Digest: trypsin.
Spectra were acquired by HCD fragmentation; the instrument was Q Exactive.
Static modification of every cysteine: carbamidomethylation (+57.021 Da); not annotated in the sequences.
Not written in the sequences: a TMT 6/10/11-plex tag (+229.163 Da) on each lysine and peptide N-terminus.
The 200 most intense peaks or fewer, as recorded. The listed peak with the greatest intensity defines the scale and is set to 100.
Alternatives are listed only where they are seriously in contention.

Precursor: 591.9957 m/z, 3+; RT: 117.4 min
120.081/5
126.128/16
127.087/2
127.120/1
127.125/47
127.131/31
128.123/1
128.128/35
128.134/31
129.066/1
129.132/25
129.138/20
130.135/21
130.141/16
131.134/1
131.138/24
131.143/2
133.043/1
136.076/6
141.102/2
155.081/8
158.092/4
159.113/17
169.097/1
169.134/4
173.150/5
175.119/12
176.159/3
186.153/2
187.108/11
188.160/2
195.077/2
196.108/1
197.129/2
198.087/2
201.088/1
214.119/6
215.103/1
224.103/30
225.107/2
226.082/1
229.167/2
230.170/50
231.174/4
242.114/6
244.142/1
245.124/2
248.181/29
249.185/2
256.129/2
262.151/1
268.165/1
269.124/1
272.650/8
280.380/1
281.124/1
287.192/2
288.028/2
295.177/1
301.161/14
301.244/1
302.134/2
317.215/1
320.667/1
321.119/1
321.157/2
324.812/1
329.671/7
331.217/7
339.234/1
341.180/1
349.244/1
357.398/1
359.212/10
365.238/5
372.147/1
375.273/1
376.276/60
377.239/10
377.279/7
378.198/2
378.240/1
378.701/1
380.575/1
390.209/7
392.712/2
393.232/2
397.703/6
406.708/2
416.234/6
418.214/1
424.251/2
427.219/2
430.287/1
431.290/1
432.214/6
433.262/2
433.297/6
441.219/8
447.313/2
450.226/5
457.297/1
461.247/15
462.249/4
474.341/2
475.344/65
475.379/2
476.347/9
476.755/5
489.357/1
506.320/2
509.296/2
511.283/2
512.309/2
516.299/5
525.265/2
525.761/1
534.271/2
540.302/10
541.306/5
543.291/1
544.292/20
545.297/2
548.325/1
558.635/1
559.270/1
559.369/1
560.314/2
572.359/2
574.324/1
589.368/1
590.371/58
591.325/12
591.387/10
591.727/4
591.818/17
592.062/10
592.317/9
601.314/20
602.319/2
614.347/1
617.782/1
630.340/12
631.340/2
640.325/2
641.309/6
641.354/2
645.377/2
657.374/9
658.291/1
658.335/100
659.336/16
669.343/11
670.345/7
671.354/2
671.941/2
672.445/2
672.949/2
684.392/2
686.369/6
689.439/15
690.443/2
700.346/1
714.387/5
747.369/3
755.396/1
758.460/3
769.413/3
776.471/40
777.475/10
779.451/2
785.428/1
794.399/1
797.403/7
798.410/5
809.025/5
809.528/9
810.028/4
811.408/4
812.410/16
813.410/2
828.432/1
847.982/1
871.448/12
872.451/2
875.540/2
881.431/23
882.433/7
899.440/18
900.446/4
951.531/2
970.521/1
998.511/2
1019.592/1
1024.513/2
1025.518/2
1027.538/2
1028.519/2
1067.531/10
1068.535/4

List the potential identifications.
EGQGGPGSVSVDVK (high)

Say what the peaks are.
126.128 -> reporter | 127.087 -> internal GP-CO | 127.120 -> reporter | 127.125 -> reporter | 127.131 -> reporter | 128.123 -> reporter | 128.128 -> reporter | 128.134 -> reporter | 129.132 -> reporter | 129.138 -> reporter | 130.135 -> reporter | 130.141 -> reporter | 131.134 -> reporter | 131.138 -> reporter | 131.143 -> reporter | 155.081 -> internal GP | 159.113 -> internal SV-CO | 169.097 -> internal SV-H2O | 187.108 -> internal SV | 215.103 -> internal VD | 224.103 -> internal PGS-H2O | 225.107 -> internal PGS-H2O isotope | 230.170 -> intact tag | 231.174 -> intact tag isotope | 242.114 -> internal PGS | 269.124 -> internal GGPG | 302.134 -> internal SVD | 331.217 -> a(1) | 341.180 -> internal PGSV | 359.212 -> b(1) | 376.276 -> y(1) | 377.279 -> y(1) isotope | 416.234 -> b(2) | 475.344 -> y(2) | 476.347 -> y(2) isotope | 516.299 -> a(3) | 544.292 -> b(3) | 545.297 -> b(3) isotope | 572.359 -> y(3)-H2O | 590.371 -> y(3) | 601.314 -> b(4) | 602.319 -> b(4) isotope | 630.340 -> a(5) | 631.340 -> a(5) isotope | 640.325 -> b(5)-H2O | 641.309 -> b(5)-NH3 | 658.335 -> b(5) | 659.336 -> b(5) isotope | 689.439 -> y(4) | 690.443 -> y(4) isotope | 758.460 -> y(5)-H2O | 776.471 -> y(5) | 777.475 -> y(5) isotope | 794.399 -> b(7)-H2O | 812.410 -> b(7) | 813.410 -> b(7) isotope | 871.448 -> a(8) | 872.451 -> a(8) isotope | 875.540 -> y(6) | 881.431 -> b(8)-H2O | 882.433 -> b(8)-H2O isotope | 899.440 -> b(8) | 900.446 -> b(8) isotope | 970.521 -> a(9) | 998.511 -> b(9) | 1019.592 -> y(8) | 1067.531 -> b(10)-H2O | 1068.535 -> b(10)-H2O isotope